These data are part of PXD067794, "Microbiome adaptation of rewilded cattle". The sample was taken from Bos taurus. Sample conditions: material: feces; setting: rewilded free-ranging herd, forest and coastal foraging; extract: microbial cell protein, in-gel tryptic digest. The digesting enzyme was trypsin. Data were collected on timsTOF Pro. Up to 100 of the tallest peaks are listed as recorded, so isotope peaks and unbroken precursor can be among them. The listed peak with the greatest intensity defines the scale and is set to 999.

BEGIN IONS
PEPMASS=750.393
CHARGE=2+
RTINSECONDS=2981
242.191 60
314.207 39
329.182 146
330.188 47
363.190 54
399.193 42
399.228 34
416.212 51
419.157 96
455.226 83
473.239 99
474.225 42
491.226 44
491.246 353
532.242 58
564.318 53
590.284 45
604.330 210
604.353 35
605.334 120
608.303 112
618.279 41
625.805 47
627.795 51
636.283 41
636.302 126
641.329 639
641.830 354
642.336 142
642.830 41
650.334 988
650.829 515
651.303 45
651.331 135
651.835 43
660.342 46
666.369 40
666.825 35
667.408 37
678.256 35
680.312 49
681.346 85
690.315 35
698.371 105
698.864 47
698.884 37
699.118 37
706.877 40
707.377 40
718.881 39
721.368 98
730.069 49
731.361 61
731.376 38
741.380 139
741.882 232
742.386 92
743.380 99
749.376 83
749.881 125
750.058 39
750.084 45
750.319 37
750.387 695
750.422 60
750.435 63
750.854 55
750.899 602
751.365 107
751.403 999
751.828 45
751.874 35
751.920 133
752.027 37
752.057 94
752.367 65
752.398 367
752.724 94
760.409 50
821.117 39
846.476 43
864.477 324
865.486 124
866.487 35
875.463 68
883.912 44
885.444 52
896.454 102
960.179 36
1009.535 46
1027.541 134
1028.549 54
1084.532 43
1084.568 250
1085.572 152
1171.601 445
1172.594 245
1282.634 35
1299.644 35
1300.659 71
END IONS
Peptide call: SLQSGYLFIQTDK [secure]
PTMs: none; Molecular formula: C68H106N16O22; Intensity explained: 53%; Neutral mass: 1498.771 Da; Residues whose order the peaks leave open: L7-F8, T11-K13
Assignments:
b3	329.182
b3 M+1	330.188
y3	363.190
b4-NH3	399.193
b4	416.212
b5-H2O	455.226
b5	473.239
y4-NH3	474.225
y4	491.246
y5	604.330
y5 M+1	605.334
a6	608.303
b6-H2O	618.279
b6	636.302
y11-H2O(2+)	641.329
y11-H2O(2+) M+1	641.830
y11-H2O(2+) M+2	642.336
y11(2+)	650.334
y12-NH3(2+)	698.371
y12(2+)	706.877
y12(2+) M+1	707.377
b7-H2O	731.376
p-H2O(2+)	741.380
p-NH3(2+)	741.882
p-NH3(2+) M+1	742.386
p(2+)	750.387
y7-H2O	846.476
y7	864.477
y7 M+1	865.486
y7 M+2	866.487
b8	896.454
b9	1009.535
y8	1027.541
y8 M+1	1028.549
y9	1084.568
y9 M+1	1085.572
y10	1171.601
y11-NH3	1282.634
y11	1299.644